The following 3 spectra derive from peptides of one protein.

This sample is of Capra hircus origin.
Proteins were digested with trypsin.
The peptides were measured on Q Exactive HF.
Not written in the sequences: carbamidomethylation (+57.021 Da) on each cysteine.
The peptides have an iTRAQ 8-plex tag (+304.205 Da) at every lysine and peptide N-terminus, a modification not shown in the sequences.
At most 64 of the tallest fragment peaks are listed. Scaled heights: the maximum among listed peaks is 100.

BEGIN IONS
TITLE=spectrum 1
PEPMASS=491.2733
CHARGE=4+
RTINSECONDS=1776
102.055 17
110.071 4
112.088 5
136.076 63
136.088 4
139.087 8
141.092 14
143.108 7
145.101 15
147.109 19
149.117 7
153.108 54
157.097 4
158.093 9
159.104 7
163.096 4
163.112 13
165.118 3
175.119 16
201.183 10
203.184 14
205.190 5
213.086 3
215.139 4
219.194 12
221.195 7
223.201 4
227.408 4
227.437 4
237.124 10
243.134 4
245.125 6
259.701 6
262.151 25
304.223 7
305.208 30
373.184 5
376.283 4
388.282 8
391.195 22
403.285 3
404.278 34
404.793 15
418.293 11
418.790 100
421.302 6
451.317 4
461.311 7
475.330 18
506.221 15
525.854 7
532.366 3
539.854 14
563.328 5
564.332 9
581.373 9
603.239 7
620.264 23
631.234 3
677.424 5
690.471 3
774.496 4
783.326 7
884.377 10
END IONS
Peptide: VKLETYNDESR
Confidence in the match: 99%
Fragment annotation:
ion	m/z
imm(E)	102.06
imm(R-NH3)	112.09
imm(Y)	136.08
y1-NH3+	158.09
y1+	175.12
internal LE-CO	215.14
internal LE	243.13
y2-NH3+	245.13
y2+	262.15
y3-H2O+	373.18
a1+	376.28
y3+	391.20
b1+	404.28
b2++	418.79
b3++	475.33
y4+	506.22
b4++	539.85
b5-H2O++	581.37
y5-NH3+	603.24
y5+	620.26
y6+	783.33
y7+	884.38

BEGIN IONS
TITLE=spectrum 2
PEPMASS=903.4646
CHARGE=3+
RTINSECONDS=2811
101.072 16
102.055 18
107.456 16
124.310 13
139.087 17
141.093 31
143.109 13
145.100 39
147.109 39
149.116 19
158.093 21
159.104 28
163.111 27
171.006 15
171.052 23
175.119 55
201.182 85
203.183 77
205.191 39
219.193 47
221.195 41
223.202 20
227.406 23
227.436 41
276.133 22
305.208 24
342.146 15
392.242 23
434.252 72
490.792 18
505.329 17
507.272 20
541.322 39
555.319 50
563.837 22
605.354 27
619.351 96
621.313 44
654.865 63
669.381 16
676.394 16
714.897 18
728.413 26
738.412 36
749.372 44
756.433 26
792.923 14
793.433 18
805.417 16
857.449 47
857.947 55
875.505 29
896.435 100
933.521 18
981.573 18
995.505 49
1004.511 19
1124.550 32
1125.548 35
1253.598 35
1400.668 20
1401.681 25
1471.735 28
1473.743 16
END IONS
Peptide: EKNEQAFEEVFQNANFR
Confidence in the match: 99%
Fragment annotation:
ion	m/z
imm(Q)	101.07
imm(E)	102.06
y1-NH3+	158.09
y1+	175.12
b1+	434.25
y4+	507.27
b4++	555.32
b5++	619.35
y5+	621.31
b6++	654.87
internal KNE	676.39
b7++	728.41
y6+	749.37
b8++	792.92
b9++	857.45
b9++ isotope	857.95
y7+	896.44
y8+	995.51
y9+	1124.55
y9+ isotope	1125.55
y10+	1253.60
y11+	1400.67
y11+ isotope	1401.68

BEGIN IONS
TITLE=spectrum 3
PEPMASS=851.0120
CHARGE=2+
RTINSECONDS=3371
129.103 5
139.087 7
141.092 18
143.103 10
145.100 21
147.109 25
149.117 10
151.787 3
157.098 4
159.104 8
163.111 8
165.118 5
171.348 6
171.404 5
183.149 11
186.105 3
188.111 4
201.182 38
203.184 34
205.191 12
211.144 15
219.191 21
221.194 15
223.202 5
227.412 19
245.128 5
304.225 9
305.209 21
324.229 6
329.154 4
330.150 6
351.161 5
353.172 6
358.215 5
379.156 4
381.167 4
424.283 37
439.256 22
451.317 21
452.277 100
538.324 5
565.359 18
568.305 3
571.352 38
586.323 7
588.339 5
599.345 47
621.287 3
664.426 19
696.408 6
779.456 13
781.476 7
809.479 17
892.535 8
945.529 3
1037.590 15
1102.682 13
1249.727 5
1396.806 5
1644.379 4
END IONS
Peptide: FFPLIDVNK
Confidence in the match: 99%
Fragment annotation:
ion	m/z
internal PL-CO	183.15
internal PL	211.14
internal FP	245.13
intact tag	305.21
a1+	424.28
internal PLID	439.26
y1+	451.32
b1+	452.28
internal PLIDV	538.32
y2+	565.36
a2+	571.35
b2+	599.35
y3+	664.43
b3+	696.41
y4+	779.46
b4+	809.48
y5+	892.54
b6+	1037.59
y7+	1102.68
y8+	1249.73

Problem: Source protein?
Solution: Replication protein A subunit (RPA1, A0A452G6Q8).

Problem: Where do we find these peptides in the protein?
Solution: FFPLIDVNK (246-254), EKNEQAFEEVFQNANFR (553-569), VKLETYNDESR (577-587).

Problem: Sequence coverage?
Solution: Sequence coverage: 37/617 residues, 6%.